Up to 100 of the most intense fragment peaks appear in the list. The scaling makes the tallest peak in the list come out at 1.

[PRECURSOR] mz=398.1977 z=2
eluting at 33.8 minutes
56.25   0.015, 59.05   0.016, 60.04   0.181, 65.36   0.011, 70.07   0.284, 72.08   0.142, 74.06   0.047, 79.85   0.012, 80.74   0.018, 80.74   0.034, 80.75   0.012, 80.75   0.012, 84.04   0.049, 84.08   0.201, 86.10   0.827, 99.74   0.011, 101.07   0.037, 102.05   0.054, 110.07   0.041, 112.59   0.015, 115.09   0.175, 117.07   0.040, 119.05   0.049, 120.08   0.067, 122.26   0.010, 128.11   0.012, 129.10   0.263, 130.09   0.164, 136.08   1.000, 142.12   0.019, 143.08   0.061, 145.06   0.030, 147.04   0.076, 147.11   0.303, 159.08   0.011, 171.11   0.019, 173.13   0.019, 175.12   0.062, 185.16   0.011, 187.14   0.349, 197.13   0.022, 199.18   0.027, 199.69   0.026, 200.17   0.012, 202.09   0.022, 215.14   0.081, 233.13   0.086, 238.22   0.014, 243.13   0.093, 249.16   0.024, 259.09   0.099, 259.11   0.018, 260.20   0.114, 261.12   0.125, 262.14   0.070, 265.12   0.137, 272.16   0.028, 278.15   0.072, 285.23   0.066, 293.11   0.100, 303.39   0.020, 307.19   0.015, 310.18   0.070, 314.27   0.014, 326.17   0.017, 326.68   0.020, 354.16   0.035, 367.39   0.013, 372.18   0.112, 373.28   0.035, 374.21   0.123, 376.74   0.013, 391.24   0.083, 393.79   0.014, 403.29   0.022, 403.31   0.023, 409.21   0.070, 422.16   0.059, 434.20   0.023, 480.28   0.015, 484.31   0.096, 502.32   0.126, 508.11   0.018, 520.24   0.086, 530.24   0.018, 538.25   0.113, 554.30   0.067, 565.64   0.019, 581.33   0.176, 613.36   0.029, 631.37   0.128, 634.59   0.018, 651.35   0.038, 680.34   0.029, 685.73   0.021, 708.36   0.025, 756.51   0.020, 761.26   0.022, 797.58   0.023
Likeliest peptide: SGLEFDK, probability 99%
Molecular formula: C35H54N8O13; Calculated mass: 794.3810 Da; Matched intensity: 33%; Bond coverage: 6 of 6; Precursor neutral mass: 794.381 Da; Stretches of unproven order: none
Peaks accounted for:
a1: 60.04
E-H2O immonium: 84.04
K-NH3 immonium: 84.08
L/I immonium: 86.10
E immonium: 102.05
a2: 117.07
F immonium: 120.08
y1-H2O: 129.10
y1-NH3: 130.09
b2: 145.06
y1: 147.11
y2: 262.14
y5++: 326.17
y3: 409.21
y4-H2O: 520.24
y4: 538.25
y6: 708.36

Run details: Sample from Schistosoma mansoni. Recorded for this sample: material: esophageal fragment of adult worm; time: adult, 45 days after mouse infection. Proteins were subjected to digestion with trypsin. MS/MS acquired on Q Exactive HF.